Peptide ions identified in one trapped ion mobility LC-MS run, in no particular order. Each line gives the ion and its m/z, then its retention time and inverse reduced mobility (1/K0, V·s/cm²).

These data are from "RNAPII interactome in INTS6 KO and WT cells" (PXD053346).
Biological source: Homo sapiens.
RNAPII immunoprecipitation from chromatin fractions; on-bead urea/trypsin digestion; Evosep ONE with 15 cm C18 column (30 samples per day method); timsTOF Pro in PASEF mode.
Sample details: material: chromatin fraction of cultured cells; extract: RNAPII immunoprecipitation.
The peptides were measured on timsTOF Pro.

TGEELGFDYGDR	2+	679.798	22.9	0.934
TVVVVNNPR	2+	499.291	12.8	0.825
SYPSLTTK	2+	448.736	14.5	0.772
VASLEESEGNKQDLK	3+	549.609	11.3	0.814
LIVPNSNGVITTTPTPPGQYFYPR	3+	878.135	34.8	0.986
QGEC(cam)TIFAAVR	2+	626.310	25.2	0.899
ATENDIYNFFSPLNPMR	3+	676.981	42.3	0.859
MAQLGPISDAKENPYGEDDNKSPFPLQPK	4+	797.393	27.4	0.964
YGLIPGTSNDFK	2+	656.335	27.2	0.937
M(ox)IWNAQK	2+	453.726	13.3	0.755
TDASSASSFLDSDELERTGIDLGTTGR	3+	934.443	33.4	0.987
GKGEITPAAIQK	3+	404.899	11.7	0.729
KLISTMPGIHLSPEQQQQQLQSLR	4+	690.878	26.5	0.911
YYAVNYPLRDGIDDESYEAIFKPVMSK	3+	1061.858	35.5	1.060
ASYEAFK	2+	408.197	13.6	0.721
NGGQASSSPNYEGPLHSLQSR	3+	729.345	19.6	0.837
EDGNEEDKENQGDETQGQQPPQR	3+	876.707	7.4	0.878
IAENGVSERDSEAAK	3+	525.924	7.9	0.803
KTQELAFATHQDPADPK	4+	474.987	14.3	0.790